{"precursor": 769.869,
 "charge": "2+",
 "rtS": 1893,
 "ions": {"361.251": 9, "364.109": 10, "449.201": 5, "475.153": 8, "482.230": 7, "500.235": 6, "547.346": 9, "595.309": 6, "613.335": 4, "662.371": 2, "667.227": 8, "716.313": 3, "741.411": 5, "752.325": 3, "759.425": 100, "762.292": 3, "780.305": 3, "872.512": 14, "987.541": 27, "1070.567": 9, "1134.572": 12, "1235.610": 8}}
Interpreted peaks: 361.251: y3 +TIK, 547.346: y5 +SV, 662.371: y6 +D, 759.425: y7 +P, 872.512: y8 +I, 987.541: y9 +D, 1134.572: y10 +M(ox), 1235.610: y11 +T, 667.227: b6, 780.305: b7 +I, 741.411: y7-H2O, 1070.567: y10-CH4SO, 716.313: b7-CH4SO, 762.292: b7-H2O, 500.235: internal-PDSVT
What it could be:
1) SSETM(ox)DIPDSVTIK [confident, 99%]
Chemical formula: C63H107N15O27S
Share of listed intensity explained: 84%
Neutral mass: 1537.723 Da
Peptide ends: one end was not made by the enzyme
Residues whose order the peaks leave open: S1-E3, S10-V11, T12-K14

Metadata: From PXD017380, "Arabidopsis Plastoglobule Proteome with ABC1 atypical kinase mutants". Species of origin: Arabidopsis thaliana. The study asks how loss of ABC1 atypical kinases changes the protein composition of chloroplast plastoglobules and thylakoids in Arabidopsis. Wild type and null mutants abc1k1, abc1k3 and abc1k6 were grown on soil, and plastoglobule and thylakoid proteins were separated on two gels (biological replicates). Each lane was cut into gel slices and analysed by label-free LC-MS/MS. Digested with trypsin. MS/MS acquired on Q Exactive.